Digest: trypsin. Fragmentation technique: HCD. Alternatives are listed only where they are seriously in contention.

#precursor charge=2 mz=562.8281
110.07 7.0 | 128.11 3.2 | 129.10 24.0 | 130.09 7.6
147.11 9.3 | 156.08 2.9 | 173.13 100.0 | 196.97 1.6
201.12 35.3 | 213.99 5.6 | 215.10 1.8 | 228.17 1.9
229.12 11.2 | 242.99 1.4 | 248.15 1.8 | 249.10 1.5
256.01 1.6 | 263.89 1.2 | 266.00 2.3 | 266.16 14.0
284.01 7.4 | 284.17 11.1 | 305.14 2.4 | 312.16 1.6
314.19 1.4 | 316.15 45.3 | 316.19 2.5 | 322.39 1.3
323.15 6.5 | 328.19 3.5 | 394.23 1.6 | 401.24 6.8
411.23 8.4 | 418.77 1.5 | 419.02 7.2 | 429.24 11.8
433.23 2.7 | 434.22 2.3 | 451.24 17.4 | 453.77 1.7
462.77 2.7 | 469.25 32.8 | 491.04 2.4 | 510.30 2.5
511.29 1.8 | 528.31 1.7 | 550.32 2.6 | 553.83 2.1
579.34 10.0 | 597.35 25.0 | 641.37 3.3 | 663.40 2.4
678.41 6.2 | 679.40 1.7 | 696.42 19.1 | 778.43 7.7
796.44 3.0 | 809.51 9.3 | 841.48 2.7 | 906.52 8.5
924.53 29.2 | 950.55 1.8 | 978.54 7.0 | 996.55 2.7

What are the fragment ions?
147.11 → y1
284.17 → y2
469.25 → y4
597.35 → y5
696.42 → y6
809.51 → y7
924.53 → y8
462.77 → y8^2+
201.12 → b2
316.15 → b3
429.24 → b4
528.31 → b5
841.48 → b8
978.54 → b9
129.10 → y1-H2O
130.09 → y1-NH3
266.16 → y2-H2O
394.23 → y3-H2O
451.24 → y4-H2O
906.52 → y8-H2O
453.77 → y8-H2O^2+
411.23 → b4-H2O
510.30 → b5-H2O
173.13 → a2
401.24 → a4
950.55 → a9
553.83 → prec-H2O^2+
215.10 → internal-VD
228.17 → internal-VK
229.12 → internal-DL
314.19 → internal-KGQ
323.15 → internal-GQH
328.19 → internal-VDL
110.07 → Imm-H

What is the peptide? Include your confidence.
TVDLVKGQHK
ID confidence: 99%

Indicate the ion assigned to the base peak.
That peak, m/z 173.13, is a2: the first 2 residues (TV), charge 1+, minus CO.

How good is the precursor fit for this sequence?
Compared with the calculated m/z (562.8248), the error amounts to +5.9 ppm.